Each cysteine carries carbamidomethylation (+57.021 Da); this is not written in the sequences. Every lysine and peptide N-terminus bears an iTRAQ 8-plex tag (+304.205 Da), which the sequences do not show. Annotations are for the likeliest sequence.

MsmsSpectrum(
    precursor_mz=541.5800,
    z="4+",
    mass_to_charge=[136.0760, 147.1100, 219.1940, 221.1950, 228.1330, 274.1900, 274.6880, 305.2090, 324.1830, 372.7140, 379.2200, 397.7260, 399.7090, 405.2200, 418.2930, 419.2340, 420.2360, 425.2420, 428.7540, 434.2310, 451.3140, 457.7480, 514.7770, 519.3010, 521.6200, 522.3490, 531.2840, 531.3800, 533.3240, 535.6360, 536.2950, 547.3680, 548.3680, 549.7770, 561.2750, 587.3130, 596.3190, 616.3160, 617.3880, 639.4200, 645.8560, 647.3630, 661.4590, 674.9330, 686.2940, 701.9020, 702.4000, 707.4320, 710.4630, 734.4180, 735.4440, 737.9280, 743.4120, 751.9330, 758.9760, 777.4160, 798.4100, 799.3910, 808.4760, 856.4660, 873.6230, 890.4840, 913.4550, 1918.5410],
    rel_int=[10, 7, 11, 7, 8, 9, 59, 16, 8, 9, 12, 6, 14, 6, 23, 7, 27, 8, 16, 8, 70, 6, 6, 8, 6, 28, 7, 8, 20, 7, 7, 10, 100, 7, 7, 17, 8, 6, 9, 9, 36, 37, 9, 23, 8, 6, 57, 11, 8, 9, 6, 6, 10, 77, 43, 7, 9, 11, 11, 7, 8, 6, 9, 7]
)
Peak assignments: 451.3140 -> y1; 548.3680 -> y2; 274.6880 -> y2(2+); 661.4590 -> y3; 639.4200 -> y9(2+); 674.9330 -> y10(2+); 710.4630 -> y11(2+); 758.9760 -> y12(2+); 420.2360 -> b1; 533.3240 -> b2; 647.3630 -> b3; 596.3190 -> b9(2+); 645.8560 -> b10(2+); 702.4000 -> b11(2+); 751.9330 -> b12(2+); 808.4760 -> b13(2+); 587.3130 -> b9-H2O(2+); 743.4120 -> b12-NH3(2+); 228.1330 -> int. IN; 405.2200 -> int. PAHV; 305.2090 -> intact tag
Call: DINPAAPAHVLVIPK (0.99)
Theoretical neutral mass: 2162.3037 Da | Share of listed intensity explained: 63% | Backbone bonds with an ion: 12 of 14 | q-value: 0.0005 | Source protein: HIT domain-containing protein (PTTT1_LOCUS40419, A0A8J9SCT8) | Precursor neutral mass: 2162.291 Da

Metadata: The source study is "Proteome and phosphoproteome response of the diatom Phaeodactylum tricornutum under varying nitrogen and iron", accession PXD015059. Sample source (organism): Phaeodactylum tricornutum. Sample conditions: material: cells. Proteins were cut into peptides with trypsin. Mass spectrometer used: LTQ Orbitrap Velos.